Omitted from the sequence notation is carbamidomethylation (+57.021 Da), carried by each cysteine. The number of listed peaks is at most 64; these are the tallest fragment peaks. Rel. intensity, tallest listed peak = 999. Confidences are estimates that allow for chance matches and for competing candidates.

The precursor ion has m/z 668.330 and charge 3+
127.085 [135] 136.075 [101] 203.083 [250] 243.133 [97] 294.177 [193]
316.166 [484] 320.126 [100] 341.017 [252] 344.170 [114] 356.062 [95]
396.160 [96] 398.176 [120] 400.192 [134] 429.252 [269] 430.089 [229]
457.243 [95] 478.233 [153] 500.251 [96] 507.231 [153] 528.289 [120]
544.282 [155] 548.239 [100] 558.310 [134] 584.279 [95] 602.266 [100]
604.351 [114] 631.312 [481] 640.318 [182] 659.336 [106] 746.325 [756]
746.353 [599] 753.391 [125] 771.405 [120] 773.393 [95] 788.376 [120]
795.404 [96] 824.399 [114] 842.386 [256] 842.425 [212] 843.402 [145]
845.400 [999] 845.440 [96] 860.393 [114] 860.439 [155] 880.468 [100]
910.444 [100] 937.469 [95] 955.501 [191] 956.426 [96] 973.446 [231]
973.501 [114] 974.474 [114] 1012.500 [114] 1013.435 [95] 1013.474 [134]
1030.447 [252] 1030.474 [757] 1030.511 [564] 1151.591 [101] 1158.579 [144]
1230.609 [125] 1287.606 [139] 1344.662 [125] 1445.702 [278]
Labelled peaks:
y2 +FK	294.177
y3 +Y	457.243
y4 +S	544.282
y5 +S	631.312
y6 +D	746.325
y7 +V	845.400
y8 +Q	973.446
y9 +G	1030.474
y11 +SI	1230.609
y12 +G	1287.606
y13 +G	1344.662
y14 +T	1445.702
b2 +AM	203.083
b3 +L	316.166
b4 +L	429.252
b6 +ET	659.336
b8 +GG	773.393
b10 +SI	973.501
b11 +G	1030.511
b12 +Q	1158.579
y8-NH3	956.426
y8-H2O 2+	478.233
y9-NH3	1013.474
y9-NH3 2+	507.231
b10-H2O	955.501
b11-H2O	1012.500
LE internal	243.133
imm Y	136.075
What it could be:
1) AMLLETGGSIGQVDSSYFK	99%
Modified residues: none; Theoretical neutral mass: 2001.9717 Da; Order taken from the database: A1-M2, S9-I10, F18-K19

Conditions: The enzyme used for digestion was trypsin. Spectrometer: TripleTOF 5600.